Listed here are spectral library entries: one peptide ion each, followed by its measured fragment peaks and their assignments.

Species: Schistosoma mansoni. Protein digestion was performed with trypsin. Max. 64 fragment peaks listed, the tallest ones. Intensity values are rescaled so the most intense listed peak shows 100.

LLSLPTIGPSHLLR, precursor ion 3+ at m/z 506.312
110.071|67 (imm(H)), 113.107|5, 115.087|5, 120.081|39, 129.102|19, 130.065|7, 130.086|7, 132.081|5, 136.076|54, 141.102|25
147.113|12, 149.023|11, 159.092|24, 166.061|6, 170.060|5, 171.112|21 (int(IG)), 173.128|21 (int(LS-CO)), 175.119|36 (y(1)), 181.097|23 (int(PT-H2O)), 187.144|15
195.088|7, 199.107|25 (int(PT)), 199.180|49 (a(2)), 201.123|32 (int(LS)), 202.108|5, 221.129|5, 224.118|8, 227.175|18 (b(2)), 229.117|5, 239.114|7
249.159|13, 258.098|9, 272.177|10, 275.124|21, 278.152|5, 283.143|9, 288.202|30 (y(2)), 294.181|7, 296.196|15 (b(3)-H2O), 307.118|8
311.139|8, 314.136|5, 314.207|7 (b(3)), 315.177|9, 324.145|24, 401.285|5 (y(3)), 437.230|6, 514.263|5, 531.285|16, 582.336|12
659.387|5, 694.350|21, 702.417|5 (y(13)^2+), 722.433|37 (y(6)), 772.467|5, 779.451|100 (y(7)), 799.466|6, 841.419|18, 892.536|45, 942.468|31
993.582|28 (y(9)), 1061.510|5, 1079.528|32, 1090.637|38 (y(10))
Conf.: 99%

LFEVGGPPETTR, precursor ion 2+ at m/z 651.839
102.055|14 (imm(E)), 110.071|36, 120.081|100 (imm(F)), 127.087|9 (int(GP-CO)), 129.102|67, 130.086|17, 133.061|11, 136.076|26, 143.118|11, 147.113|26
149.023|5, 155.082|9 (int(GP)), 171.113|9, 173.129|13, 175.119|28 (y(1)), 183.113|8, 199.180|8, 201.123|28, 215.139|6, 219.149|12
223.166|5, 233.131|6, 233.164|53 (a(2)), 240.134|5, 243.132|7, 244.092|6, 247.144|12, 249.124|7 (int(FE-CO)), 260.197|6, 261.159|38 (b(2))
265.118|5, 277.118|14 (int(FE)), 310.149|4, 311.209|3, 312.155|4, 315.176|6, 330.167|4, 335.149|7, 338.182|3, 339.204|4
377.217|6 (y(3)), 390.202|13 (b(3)), 394.220|4, 431.259|7, 451.230|7, 538.254|3, 598.395|3, 603.310|10 (b(6)), 635.325|3, 675.306|5
683.334|4 (y(6)-NH3), 700.363|32 (b(7)), 757.382|18 (y(7)), 788.329|4, 797.378|3 (y(8)-NH3), 814.403|78 (y(8)), 850.444|3, 856.489|3, 876.446|6, 913.472|33 (y(9))
947.497|10, 1042.516|25 (y(10)), 1060.574|6, 1184.552|3
Conf.: 99%